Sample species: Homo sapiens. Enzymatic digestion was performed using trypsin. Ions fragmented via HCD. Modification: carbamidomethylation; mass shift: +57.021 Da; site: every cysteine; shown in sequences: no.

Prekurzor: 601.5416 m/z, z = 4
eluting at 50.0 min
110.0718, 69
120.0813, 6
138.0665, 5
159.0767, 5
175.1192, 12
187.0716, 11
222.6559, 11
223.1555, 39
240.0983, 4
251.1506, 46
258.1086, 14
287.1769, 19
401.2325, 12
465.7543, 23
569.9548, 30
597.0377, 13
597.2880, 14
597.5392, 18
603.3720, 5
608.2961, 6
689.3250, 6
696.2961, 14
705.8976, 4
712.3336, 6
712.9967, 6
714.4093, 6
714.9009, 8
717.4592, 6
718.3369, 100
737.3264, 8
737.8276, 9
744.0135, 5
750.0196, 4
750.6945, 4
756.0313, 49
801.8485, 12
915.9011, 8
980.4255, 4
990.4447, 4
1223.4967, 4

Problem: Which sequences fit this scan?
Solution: HLSNEDMFREVDEIDEIRR - confident

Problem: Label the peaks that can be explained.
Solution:
y1 175.12
y3^2+ 222.66
y4^2+ 287.18
y6^2+ 401.23
y7^2+ 465.75
y13^3+ 569.95
y14^3+ 608.30
y16^3+ 689.33
y17^3+ 718.34
y18^3+ 756.03
b2 251.15
b6 696.30
b12^2+ 737.33
b13^2+ 801.85
b15^2+ 915.90
b16^2+ 980.43
a2 223.16
precursor-H2O^4+ 597.04
precursor-NH3^4+ 597.29
imm. H 110.07
imm. F 120.08
precursor-NH3^4+ iso1 597.54
b12^2+ iso1 737.83